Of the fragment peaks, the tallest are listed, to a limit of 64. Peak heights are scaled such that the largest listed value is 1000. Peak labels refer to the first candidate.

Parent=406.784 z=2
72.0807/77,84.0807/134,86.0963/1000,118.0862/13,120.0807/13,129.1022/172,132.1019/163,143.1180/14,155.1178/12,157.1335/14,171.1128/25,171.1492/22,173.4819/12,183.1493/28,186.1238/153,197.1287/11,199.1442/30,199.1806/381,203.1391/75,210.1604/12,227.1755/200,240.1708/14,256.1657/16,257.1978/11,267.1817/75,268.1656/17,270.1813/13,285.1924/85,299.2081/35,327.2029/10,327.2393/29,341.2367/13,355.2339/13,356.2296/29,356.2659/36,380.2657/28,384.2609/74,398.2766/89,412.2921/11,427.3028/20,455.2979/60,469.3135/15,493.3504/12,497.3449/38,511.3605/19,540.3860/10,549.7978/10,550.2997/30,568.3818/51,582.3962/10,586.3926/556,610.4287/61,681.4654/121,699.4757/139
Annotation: 72.0807: Imm-V, 84.0807: Imm-K-NH3, 86.0963: Imm-L/I, 132.1019: y1, 143.1180: LG-CO internal, 171.1128: LG internal, 171.1492: VV-CO internal, 186.1238: GK internal, 199.1442: VV internal, 199.1806: a2, 203.1391: y2, 227.1755: b2, 270.1813: VVA internal, 285.1924: GKV internal, 299.2081: LGK internal, 327.2393: KVV internal, 341.2367: b7++, 384.2609: GKVV internal, 398.2766: LGKV internal, 412.2921: b4, 493.3504: b5-H2O, 511.3605: b5, 586.3926: y6, 610.4287: b6, 681.4654: b7, 699.4757: y7
Leading candidate: LLGKVVAL
Probability correct: 98%
Chemical formula: C39H73N9O9
Calculated mass: 811.5531 Da
Matched intensity: 82%
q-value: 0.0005
From protein: Telomere length regulation protein TEL2 homolog (TELO2, Q9Y4R8)
Position in protein: 156-163
Observed mass: 811.553 Da
Residues whose order the peaks leave open: G3-K4

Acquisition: The sample was obtained from Homo sapiens. The sample: run type: fraction series; strain: SK-N-MC expressing HLA-A*02:01; material: cells; health: Ewing sarcoma; treatment: interferon gamma; dose: 100 IU/mL; time: 24 h; extract: HLA class I peptides (bb7.2 immunoprecipitation); fraction: 3. The peptides were analyzed without enzymatic digestion. The peptide ions were fragmented by HCD; the mass spectrometer was Orbitrap Fusion.